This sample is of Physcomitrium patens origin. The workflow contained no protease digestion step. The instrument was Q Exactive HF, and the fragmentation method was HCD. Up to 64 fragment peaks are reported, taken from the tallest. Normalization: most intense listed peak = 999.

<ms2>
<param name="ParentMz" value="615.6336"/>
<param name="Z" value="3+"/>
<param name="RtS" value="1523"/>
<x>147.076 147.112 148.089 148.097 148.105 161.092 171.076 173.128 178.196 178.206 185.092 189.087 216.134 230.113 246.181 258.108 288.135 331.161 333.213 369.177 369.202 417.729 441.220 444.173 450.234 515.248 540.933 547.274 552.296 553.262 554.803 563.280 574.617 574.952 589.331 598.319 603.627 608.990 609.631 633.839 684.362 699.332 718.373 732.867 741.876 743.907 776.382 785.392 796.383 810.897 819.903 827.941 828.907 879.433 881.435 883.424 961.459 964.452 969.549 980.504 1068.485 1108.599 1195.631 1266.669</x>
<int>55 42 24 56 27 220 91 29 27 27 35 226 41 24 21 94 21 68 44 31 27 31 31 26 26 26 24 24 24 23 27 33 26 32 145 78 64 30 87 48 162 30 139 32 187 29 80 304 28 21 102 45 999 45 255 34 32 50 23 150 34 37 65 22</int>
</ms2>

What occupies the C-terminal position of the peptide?
K, that is, lysine.

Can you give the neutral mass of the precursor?
Neutral mass = 3 × (m/z − 1.00728) = 1843.879 Da.

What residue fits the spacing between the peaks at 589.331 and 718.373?
The separation is 129.042, consistent with glutamate (E) at residue mass 129.043.

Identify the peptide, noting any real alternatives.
{"STSSDTASKVYEGAQSVK": "99%"}

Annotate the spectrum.
147.11 y1; 161.09 a2; 171.08 b2-H2O; 189.09 b2; 216.13 int. SK; 246.18 y2; 258.11 b3-H2O; 333.21 y3; 441.22 y8++; 554.80 y10++; 589.33 y6; 598.32 y11++; 609.63 precursor-H2O+++; 633.84 y12++; 684.36 y13++; 718.37 y7; 732.87 y14-H2O++; 741.88 y14++; 776.38 y15-H2O++; 785.39 y15++; 819.90 y16-H2O++; 828.91 y16++; 879.43 y17++; 881.44 y8; 964.45 b10; 980.50 y9; 1108.60 y10; 1195.63 y11; 1266.67 y12
Another precursor seems to contribute: PAPPSPPTSEPSPSPSPSQ (3+), giving 147.08 y1; 331.16 y3; 450.23 b5; 515.25 y5; 699.33 y7; 961.46 b10